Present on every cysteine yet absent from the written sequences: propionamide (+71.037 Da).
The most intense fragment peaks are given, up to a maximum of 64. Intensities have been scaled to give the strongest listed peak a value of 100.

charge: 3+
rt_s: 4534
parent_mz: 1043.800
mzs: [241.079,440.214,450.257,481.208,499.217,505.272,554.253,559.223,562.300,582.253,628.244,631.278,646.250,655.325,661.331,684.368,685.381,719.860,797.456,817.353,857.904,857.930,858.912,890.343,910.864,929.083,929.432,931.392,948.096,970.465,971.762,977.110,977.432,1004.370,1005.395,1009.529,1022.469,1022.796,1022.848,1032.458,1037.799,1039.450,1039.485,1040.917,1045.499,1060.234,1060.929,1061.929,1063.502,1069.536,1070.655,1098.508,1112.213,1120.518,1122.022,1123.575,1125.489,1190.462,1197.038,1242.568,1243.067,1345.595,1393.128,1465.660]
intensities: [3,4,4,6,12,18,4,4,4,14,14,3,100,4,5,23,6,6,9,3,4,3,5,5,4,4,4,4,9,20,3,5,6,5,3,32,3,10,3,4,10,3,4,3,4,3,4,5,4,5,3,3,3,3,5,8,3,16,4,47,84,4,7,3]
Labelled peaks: -
Proposed peptide: no confident match

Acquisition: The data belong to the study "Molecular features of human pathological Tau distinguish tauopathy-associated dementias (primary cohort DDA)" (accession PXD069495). Organism: Homo sapiens. Sample conditions: material: cerebral cortex; clinical group: chronic traumatic encephalopathy; extract: sarkosyl-insoluble fraction. The proteins underwent trypsin digestion. For these measurements the instrument was timsTOF Pro.